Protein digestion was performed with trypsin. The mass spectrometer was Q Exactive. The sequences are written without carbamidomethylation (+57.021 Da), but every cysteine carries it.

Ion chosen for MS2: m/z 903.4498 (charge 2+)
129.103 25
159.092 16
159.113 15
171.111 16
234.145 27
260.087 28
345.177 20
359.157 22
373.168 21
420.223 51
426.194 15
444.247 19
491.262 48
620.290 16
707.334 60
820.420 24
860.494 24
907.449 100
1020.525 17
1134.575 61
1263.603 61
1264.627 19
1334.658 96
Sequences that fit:
- VSDGLAENLSLSEAWSK (very strong)
Theoretical neutral mass: 1804.8843 Da
Mass error: +0.4 ppm
Matched intensity: 86%
Backbone bonds with an ion: 11 of 16
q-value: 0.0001
Neutral mass: 1804.885 Da
Order taken from the database: V1-G4, S12-E13, S16-K17
Assignments: 234.145 = y2 | 420.223 = y3 | 491.262 = y4 | 707.334 = y6 | 820.420 = y7 | 907.449 = y8 | 1020.525 = y9 | 1134.575 = y10 | 1263.603 = y11 | 1334.658 = y12 | 359.157 = b4 | 129.103 = y1-H2O | 159.113 = a2 | 171.111 = GL internal | 260.087 = SDG internal | 373.168 = SDGL internal | 159.092 = imm W